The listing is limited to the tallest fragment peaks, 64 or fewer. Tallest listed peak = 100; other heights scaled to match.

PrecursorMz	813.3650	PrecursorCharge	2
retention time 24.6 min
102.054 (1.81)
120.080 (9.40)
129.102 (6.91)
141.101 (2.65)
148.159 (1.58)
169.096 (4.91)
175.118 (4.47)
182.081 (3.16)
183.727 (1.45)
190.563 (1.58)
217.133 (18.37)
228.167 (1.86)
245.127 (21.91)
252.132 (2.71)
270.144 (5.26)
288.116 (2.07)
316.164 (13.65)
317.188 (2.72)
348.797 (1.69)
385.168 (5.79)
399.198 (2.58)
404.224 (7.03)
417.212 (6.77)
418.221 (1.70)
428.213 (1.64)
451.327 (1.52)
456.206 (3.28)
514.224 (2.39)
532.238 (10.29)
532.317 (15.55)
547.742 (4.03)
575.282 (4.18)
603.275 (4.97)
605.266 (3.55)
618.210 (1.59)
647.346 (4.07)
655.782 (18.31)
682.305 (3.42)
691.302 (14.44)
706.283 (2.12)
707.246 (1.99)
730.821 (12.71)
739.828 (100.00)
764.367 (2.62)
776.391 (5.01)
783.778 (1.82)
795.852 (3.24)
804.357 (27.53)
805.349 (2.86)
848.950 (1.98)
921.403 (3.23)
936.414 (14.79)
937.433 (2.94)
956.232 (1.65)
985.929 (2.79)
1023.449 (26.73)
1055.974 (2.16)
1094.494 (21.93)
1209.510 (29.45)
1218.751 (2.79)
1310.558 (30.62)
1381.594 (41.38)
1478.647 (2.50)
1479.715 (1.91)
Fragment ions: 739.83 [y14++], 1381.59 [y13], 1310.56 [y12], 1209.51 [y11], 804.36 [parent-H2O++], 1023.45 [y9], 1094.49 [y10], 245.13 [b2], 217.13 [a2], 655.78 [y12++], 532.32 [y5], 936.41 [y8], 691.30 [y13++], 316.16 [b3], 730.82 [y14-H2O++], 532.24 [b5], 120.08 [immonium F], 404.22 [y4], 417.21 [b4], 385.17 [internal-PATD], 270.14 [internal-PAT], 776.39 [y7], 603.28 [b6], 169.10 [internal-PA], 175.12 [y1], 575.28 [a6], 647.35 [y6], 547.74 [y10++], 456.21 [internal-PATDA], 317.19 [y3], 252.13 [internal-PAT-H2O], 141.10 [internal-PA-CO], 399.20 [b4-H2O], 1478.65 [y14], 514.22 [b5-H2O], 288.12 [internal-ATD], 102.05 [immonium E]
Candidates, best first:
- FPATDASC[+57.0215]EDKSAAR - 99%
Modifications: carbamidomethylation on C8; Elemental formula: C66H104N20O26S; Matched intensity: 89%

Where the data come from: Organism of origin: Homo sapiens. Method used for fragmentation: HCD.